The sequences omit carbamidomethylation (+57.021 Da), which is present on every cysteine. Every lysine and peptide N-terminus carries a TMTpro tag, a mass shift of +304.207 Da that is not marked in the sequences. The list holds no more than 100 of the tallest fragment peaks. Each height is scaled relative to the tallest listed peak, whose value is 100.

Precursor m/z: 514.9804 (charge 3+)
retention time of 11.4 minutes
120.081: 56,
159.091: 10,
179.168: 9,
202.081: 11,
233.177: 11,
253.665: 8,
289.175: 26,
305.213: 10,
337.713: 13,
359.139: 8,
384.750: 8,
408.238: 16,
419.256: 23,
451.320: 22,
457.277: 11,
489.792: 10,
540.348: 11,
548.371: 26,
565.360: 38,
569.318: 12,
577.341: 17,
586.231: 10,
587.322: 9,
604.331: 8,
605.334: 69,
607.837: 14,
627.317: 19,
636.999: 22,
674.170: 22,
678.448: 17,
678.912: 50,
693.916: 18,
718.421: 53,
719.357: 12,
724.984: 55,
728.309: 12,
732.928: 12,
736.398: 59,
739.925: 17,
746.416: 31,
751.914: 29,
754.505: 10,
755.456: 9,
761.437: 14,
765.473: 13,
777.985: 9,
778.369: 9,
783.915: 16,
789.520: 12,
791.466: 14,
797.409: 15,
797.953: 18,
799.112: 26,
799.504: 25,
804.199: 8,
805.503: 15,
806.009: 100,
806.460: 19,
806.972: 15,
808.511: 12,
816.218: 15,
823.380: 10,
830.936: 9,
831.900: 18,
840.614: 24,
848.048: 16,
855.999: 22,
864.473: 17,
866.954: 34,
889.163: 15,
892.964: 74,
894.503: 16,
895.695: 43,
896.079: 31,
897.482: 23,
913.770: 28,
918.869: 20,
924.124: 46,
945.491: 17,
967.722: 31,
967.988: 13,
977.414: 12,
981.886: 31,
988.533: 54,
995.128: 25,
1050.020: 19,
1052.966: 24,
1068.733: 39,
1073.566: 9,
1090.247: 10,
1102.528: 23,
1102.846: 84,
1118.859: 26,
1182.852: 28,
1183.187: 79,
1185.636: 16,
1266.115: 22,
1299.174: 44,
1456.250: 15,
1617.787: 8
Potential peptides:
#1 NWLFLNK	90%
Modified residues: only the fixed ones
Monoisotopic mass: 1541.9215 Da
Mass error: -1.4 ppm
Bond coverage: 6 of 6
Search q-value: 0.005
Protein match: Ubiquitin carboxyl-terminal hydrolase 32 (USP32, Q8NFA0)
Protein positions: 148-154
Species: Homo sapiens
Observed mass: 1541.919 Da
What each peak is: 451.320 y1 +K | 565.360 y2 +N | 678.448 y3 +L | 419.256 b1 +N | 605.334 b2 +W | 718.421 b3 +L | 587.322 b2-H2O | 577.341 a2 | 120.081 imm F | 159.091 imm W | 305.213 tag ion

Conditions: The sample was obtained from Homo sapiens. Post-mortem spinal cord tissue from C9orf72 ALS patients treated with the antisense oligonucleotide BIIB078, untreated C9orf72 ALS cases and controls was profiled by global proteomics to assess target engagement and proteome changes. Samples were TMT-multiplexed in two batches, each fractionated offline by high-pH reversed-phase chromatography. The protease here was trypsin. Data were collected with HCD fragmentation on Orbitrap Astral.